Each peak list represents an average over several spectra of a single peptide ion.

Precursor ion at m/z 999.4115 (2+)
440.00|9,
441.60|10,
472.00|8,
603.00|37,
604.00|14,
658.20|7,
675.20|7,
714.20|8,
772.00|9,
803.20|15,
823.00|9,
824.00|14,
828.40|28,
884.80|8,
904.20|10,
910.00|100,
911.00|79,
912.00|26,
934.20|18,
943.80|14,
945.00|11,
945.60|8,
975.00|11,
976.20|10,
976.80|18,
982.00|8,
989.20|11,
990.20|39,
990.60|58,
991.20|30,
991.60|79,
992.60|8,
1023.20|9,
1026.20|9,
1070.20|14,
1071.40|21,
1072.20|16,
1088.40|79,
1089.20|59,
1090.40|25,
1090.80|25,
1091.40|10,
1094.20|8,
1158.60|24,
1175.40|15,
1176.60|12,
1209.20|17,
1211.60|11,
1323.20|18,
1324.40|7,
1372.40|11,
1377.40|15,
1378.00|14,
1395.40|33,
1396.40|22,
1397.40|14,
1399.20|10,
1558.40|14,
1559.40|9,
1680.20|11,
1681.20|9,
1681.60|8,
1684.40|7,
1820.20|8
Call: GLFGNWNDAISGYYC(+57.02)TC(+57.02) 99%
Modifications: carbamidomethylation on C15 and carbamidomethylation on C17 | Molecular formula: C88H120N22O28S2 | Calculated monoisotopic mass: 1996.8084 Da | Share of listed intensity explained: 45% | Backbone bonds with an ion: 9 of 16
Fragment assignments: y3 at 440.00, b5-NH3 at 472.00, y4 at 603.00, y4 M+1 at 604.00, b6-NH3 at 658.20, b6 at 675.20, b7-NH3 at 772.00, y6 at 823.00, b8 at 904.20, y7 at 910.00, b9 at 975.00, precursor-H2O(2+) at 990.60, y8 at 1023.20, b10-H2O at 1070.20, b10-NH3 at 1071.40, b10 at 1088.40, y9 at 1094.20, b11 at 1175.40, b11 M+1 at 1176.60, y10 at 1209.20, y11 at 1323.20, b13-H2O at 1377.40, b13 at 1395.40, b13 M+1 at 1396.40, b14 at 1558.40, b14 M+1 at 1559.40, y14 at 1680.20, y14 M+1 at 1681.20

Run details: The sample derives from Danio rerio. Fragmentation used: CID. Fragment tolerance: 0.5 m/z.